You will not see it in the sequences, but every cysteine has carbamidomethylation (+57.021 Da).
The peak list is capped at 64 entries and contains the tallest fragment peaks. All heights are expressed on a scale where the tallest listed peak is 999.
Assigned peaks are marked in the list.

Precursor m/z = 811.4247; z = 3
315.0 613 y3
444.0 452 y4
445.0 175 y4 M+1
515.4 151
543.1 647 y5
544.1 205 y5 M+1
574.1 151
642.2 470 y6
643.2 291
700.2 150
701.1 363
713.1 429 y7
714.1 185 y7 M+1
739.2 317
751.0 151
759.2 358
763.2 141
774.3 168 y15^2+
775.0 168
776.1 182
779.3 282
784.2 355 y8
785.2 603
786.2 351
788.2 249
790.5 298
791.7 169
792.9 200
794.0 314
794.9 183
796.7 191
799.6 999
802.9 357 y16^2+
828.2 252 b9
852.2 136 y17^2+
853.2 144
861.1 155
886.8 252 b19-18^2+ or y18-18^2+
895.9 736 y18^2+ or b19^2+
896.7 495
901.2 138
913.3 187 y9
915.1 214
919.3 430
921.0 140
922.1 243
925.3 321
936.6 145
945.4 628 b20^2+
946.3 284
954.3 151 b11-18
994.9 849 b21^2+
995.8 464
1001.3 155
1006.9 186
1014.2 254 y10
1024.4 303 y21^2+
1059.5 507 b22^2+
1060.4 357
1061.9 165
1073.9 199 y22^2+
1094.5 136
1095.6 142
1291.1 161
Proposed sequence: TALVDAASVGSLMTTTEAAVVEAPK
ID confidence: 0.99
Chemical formula: C104H178N26O38S
Bond coverage: 13 of 24
Residues whose order the peaks leave open: T1-L3, D5-S8, S11-T15, A23-K25

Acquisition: Proteins were cut into peptides with trypsin. The experiment used CID for fragmentation. Fragment masses are of low resolution, good to about 0.5 m/z.